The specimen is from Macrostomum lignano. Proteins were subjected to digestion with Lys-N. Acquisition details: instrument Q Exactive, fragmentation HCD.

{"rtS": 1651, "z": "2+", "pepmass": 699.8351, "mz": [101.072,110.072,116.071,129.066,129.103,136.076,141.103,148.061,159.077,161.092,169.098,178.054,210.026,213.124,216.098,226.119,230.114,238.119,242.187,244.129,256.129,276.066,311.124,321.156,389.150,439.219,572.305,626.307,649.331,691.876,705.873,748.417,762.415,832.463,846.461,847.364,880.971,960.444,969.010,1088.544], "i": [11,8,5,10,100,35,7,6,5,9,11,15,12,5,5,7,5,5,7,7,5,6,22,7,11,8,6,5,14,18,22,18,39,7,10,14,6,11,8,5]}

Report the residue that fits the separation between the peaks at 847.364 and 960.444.
The gap is 113.080, which matches leucine or isoleucine (L/I), residue mass 113.084.

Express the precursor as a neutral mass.
Mass (neutral) 1397.656 Da, computed as (m/z − 1.00728) × 2.

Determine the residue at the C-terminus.
E (glutamate).

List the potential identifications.
KDSQIC[Carbamidomethyl]DLKYE, probability 99%

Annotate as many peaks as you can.
136.076 is imm. Y; 311.124 is y_2; 847.364 is b_7; 101.072 is imm. Q; 960.444 is b_8; 389.150 is internal-IC[Carbamidomethyl]D; 439.219 is y_3; 226.119 is b_2-H2O; 244.129 is b_2; 148.061 is y_1; 572.305 is b_5; 626.307 is b_10^2; 1088.544 is b_9

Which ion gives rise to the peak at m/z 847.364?
You are looking at b_7 at m/z 847.364, which corresponds to the first 7 residues (KDSQICD), charge 1+.

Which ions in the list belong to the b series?
b2, b5, b7, b8, b9 and b10.

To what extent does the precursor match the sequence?
The theoretical value, m/z 699.8321, yields a relative error of +4.3 ppm.